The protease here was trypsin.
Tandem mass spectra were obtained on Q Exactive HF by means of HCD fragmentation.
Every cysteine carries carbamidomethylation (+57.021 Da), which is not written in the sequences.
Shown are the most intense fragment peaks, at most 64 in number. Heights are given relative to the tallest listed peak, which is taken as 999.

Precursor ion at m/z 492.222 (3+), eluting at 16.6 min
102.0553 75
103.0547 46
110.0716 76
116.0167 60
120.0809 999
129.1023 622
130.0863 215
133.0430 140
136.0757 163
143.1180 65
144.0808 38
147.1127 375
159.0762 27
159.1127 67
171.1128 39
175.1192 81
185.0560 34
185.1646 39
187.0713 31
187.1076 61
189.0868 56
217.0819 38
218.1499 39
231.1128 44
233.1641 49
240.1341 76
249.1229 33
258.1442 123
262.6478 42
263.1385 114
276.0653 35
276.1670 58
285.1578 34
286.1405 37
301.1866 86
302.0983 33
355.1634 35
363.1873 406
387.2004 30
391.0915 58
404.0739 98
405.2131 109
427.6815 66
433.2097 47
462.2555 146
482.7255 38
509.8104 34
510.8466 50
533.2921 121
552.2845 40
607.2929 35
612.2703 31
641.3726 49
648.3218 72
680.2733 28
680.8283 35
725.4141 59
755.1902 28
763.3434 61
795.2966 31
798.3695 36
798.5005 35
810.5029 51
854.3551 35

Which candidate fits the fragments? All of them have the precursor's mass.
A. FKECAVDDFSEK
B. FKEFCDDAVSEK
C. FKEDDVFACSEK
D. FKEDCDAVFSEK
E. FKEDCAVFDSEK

Result: B, FKEFCDDAVSEK. b and y ions matched: 4 for A, 9 for B, 4 for C, 6 for D and 5 for E.

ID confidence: 99%
Labelled peaks:
* 147.1127 = y(1)
* 363.1873 = y(3)
* 462.2555 = y(4)
* 533.2921 = y(5)
* 648.3218 = y(6)
* 763.3434 = y(7)
* 276.1670 = b(2)
* 405.2131 = b(3)
* 552.2845 = b(4)
* 129.1023 = y(1)-H2O
* 130.0863 = y(1)-NH3
* 258.1442 = y(2)-H2O
* 387.2004 = b(3)-H2O
* 143.1180 = internal-AV-CO
* 159.0762 = internal-DA-CO
* 159.1127 = internal-VS-CO
* 171.1128 = internal-AV
* 187.0713 = internal-DA
* 187.1076 = internal-VS
* 189.0868 = internal-SE-CO
* 217.0819 = internal-SE
* 276.0653 = internal-CD
* 286.1405 = internal-DAV
* 302.0983 = internal-DDA
* 391.0915 = internal-CDD
* 102.0553 = imm(E)
* 120.0809 = imm(F)
* 133.0430 = imm(C(cam))